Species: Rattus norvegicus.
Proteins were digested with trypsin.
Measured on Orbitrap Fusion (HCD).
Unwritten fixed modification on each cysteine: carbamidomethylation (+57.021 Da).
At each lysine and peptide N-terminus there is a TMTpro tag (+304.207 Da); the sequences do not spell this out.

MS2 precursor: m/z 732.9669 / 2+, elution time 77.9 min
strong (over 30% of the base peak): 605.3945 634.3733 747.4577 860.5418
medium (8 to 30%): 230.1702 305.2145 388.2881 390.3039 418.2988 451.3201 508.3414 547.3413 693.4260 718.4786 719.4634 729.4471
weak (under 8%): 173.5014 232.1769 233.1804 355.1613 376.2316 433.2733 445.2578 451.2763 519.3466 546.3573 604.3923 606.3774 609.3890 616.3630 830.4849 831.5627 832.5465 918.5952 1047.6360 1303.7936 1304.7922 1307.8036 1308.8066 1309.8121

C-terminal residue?
Lysine [K].

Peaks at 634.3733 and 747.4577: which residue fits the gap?
Delta = 113.0844; match: leucine or isoleucine (L/I) (residue mass 113.0841).

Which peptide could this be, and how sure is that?
IESILPGK
Conf.: 0.99
Other possibilities: none in contention

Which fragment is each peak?
intact tag = 305.2145; a_1 = 390.3039; b_1 = 418.2988; y_1 = 451.3201; y_2 = 508.3414; a_2 = 519.3466; b_2 = 547.3413; y_3 = 605.3945; a_3 = 606.3774; b_3-H2O = 616.3630; b_3 = 634.3733; y_4 = 718.4786; a_4 = 719.4634; b_4-H2O = 729.4471; b_4 = 747.4577; y_5 = 831.5627; a_5 = 832.5465; b_5 = 860.5418; y_6 = 918.5952; y_7 = 1047.6360

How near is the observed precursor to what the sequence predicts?
Since the calculated m/z is 732.9677, the error works out to -1.1 ppm.